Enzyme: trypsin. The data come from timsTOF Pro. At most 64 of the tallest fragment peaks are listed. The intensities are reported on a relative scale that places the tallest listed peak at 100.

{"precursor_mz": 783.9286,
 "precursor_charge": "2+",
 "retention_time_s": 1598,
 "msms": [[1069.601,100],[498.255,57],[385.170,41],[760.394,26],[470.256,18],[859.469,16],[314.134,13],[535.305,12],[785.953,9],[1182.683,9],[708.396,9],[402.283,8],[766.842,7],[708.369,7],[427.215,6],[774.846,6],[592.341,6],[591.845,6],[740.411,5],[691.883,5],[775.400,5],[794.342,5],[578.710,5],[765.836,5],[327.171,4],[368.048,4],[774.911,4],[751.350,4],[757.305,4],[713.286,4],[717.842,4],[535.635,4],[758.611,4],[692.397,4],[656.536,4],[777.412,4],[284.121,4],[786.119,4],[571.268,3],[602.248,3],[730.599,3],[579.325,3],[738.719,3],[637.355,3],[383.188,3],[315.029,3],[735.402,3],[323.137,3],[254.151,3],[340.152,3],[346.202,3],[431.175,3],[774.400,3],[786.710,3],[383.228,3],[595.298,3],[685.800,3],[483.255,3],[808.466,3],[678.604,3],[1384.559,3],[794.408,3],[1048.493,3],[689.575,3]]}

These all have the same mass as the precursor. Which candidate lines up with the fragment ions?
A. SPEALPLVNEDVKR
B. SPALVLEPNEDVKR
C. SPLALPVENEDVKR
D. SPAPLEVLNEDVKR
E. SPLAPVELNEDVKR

Candidate A: SPEALPLVNEDVKR. Matched b and y ion counts: 14 for A, 4 for B, 4 for C, 5 for D and 4 for E.

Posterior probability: 99%
What each peak is: b3+ = 314.134; b4+ = 385.170; y3+ = 402.283; b5+ = 498.255; y9++ = 535.305; y10++ = 591.845; b6+ = 595.298; y12++ = 691.883; b7+ = 708.396; y13++ = 740.411; y6+ = 760.394; prec-H2O++ = 774.911; y7+ = 859.469; y9+ = 1069.601; y10+ = 1182.683